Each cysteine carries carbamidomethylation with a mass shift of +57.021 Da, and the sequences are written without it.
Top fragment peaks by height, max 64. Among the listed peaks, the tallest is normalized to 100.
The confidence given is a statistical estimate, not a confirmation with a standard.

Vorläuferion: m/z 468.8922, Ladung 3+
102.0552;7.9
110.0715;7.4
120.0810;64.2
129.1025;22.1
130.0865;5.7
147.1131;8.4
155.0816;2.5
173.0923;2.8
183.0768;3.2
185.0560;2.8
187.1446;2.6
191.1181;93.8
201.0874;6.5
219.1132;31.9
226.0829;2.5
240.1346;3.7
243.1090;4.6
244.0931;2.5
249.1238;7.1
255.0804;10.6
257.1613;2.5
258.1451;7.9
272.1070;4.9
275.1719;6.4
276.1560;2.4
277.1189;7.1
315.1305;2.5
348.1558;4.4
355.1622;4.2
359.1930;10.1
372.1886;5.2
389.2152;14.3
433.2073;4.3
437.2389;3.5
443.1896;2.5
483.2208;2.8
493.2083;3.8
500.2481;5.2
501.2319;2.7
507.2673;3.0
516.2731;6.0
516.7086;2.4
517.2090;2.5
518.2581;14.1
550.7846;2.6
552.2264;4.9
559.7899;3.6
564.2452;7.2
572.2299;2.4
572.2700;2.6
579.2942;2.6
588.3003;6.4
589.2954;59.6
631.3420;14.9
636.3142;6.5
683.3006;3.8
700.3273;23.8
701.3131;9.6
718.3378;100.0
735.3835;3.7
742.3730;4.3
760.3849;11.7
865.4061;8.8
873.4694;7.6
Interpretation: no reliable match
Observed mass: 1403.655 Da

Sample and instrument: The material is from Borreliella burgdorferi. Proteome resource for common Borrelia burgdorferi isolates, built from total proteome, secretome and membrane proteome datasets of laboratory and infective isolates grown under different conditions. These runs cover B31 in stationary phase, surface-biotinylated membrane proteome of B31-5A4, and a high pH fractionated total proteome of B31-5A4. The sample: run type: fraction series; strain: B31-5A4; extract: total proteome, high pH reversed-phase fractionation; fraction: fraction 4.